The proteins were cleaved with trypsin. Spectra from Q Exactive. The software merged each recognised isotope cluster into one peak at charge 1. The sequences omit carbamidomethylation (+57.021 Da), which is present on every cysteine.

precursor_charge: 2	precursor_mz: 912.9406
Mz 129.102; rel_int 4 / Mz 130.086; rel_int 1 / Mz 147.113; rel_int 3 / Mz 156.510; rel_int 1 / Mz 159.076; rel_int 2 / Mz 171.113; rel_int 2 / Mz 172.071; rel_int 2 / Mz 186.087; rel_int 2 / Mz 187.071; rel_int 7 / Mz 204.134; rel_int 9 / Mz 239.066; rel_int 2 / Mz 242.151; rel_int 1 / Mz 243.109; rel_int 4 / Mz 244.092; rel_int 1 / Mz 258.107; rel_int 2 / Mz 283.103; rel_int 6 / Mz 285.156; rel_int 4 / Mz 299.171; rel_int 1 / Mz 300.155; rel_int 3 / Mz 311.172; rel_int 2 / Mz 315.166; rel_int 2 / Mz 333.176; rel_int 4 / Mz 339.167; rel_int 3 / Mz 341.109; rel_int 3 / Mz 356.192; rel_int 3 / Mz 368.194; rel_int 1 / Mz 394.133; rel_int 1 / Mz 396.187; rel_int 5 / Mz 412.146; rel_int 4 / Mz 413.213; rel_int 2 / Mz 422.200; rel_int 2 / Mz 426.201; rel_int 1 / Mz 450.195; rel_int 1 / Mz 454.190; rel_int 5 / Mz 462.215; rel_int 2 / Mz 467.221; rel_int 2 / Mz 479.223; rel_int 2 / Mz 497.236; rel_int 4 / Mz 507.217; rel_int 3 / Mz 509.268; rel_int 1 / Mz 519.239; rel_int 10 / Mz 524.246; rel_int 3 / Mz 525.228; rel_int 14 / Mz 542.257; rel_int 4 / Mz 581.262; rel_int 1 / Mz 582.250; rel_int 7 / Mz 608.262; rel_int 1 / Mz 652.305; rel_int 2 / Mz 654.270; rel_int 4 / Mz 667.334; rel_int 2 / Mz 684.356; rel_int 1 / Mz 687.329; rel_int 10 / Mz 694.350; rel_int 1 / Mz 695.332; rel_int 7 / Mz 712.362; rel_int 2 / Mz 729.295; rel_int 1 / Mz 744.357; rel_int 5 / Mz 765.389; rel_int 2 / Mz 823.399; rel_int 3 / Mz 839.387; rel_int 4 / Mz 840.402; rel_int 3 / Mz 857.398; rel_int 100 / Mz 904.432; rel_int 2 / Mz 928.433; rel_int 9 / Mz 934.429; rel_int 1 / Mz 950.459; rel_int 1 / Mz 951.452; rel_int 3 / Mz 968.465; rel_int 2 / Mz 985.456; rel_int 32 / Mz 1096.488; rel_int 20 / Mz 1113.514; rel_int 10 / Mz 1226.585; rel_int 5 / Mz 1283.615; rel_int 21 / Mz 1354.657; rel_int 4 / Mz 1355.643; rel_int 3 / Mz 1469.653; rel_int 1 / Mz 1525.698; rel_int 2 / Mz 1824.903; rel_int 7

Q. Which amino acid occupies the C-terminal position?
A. It is lysine (K).

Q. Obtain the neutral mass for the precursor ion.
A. Subtract 1.00728 from the m/z and multiply the result by 2: 1823.867 Da.

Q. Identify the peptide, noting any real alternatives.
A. GEIGNAGLQGAP(+15.99)GPAGEEGK (prob. 0.90)

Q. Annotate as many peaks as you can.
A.
129.102  y1-H2O
130.086  y1-NH3
147.113  y1
159.076  a2
171.113  internal IG
172.071  internal GN
186.087  internal NA
187.071  b2
204.134  y2
242.151  internal LQ
243.109  internal GNA
258.107  internal AGE
285.156  internal IGN
299.171  internal GLQ
300.155  b3
315.166  y3-H2O
333.176  y3
339.167  b4-H2O
356.192  internal IGNA
396.187  internal P(+15.99)GPAG
454.190  b5-NH3
462.215  y4
519.239  y5
524.246  b6-H2O
525.228  b6-NH3
542.257  b6
581.262  b7-H2O
582.250  b7-NH3
687.329  y7
694.350  b8-H2O
695.332  b8-NH3
712.362  b8
744.357  y8
823.399  b9-NH3
839.387  y9-H2O
857.398  y9
904.432  p-NH3 2+
928.433  y10
950.459  b11-H2O
951.452  b11-NH3
985.456  y11
1096.488  y12-NH3
1113.514  y12
1226.585  y13
1283.615  y14
1354.657  y15

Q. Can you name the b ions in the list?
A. b2, b3, b6 and b8.

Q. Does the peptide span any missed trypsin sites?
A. Missed cleavages: none.